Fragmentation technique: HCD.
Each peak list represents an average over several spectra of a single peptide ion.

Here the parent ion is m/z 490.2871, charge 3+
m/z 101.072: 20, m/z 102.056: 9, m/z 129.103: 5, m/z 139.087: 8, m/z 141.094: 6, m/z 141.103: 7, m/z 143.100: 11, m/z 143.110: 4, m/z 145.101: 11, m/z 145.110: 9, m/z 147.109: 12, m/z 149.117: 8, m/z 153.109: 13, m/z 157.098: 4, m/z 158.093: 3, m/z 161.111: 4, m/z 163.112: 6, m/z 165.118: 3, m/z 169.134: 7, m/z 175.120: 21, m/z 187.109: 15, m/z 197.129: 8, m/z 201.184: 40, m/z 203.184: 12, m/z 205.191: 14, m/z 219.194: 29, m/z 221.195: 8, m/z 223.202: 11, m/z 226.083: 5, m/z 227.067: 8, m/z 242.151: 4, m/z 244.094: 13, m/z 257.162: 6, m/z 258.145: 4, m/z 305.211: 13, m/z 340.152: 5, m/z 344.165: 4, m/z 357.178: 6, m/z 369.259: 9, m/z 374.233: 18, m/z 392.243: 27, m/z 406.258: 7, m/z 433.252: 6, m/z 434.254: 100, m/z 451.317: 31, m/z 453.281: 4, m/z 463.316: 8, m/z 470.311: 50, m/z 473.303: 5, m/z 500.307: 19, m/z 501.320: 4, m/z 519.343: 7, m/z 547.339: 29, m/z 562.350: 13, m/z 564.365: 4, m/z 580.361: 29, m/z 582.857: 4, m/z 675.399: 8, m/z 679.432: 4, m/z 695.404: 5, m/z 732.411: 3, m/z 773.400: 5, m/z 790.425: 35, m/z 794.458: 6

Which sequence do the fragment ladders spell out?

The precursor m/z of 490.2871 at charge 3+ translates to a neutral mass of 1467.839 Da.

We read the y series from the C-terminus, starting from water plus a proton (19.018):
y1 451.317: +432.299 = K(+304.21)
y2 580.361: +129.044 = E
y3 679.432: +99.071 = V
y4 794.458: +115.026 = D
Last y ion to MH+: 674.39 = an unassigned stretch

b series, read from the N-terminus, starting from a proton (1.007):
b1 434.254: +433.247 = E with the terminal +304.21
b2 547.339: +113.085 = L/I
b3 675.399: +128.060 = Q
b4 790.425: +115.026 = D
Gap between the last b ion and the whole peptide (MH+, less water): 660.41 = an unassigned stretch

Record: peptide [+304.2054]-EIQDVEK[+304.2054], matched; mass 1467.839 Da, calculated. The ladders do not distinguish L from I.

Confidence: 0.99
Peak annotations:
101.072,immonium Q
102.056,immonium E
305.211,intact tag
357.178,int. IQD
406.258,a1+
434.254,b1+
451.317,y1+
519.343,a2+
547.339,b2+
562.350,y2-H2O+
580.361,y2+
675.399,b3+
679.432,y3+
773.400,b4-NH3+
790.425,b4+
794.458,y4+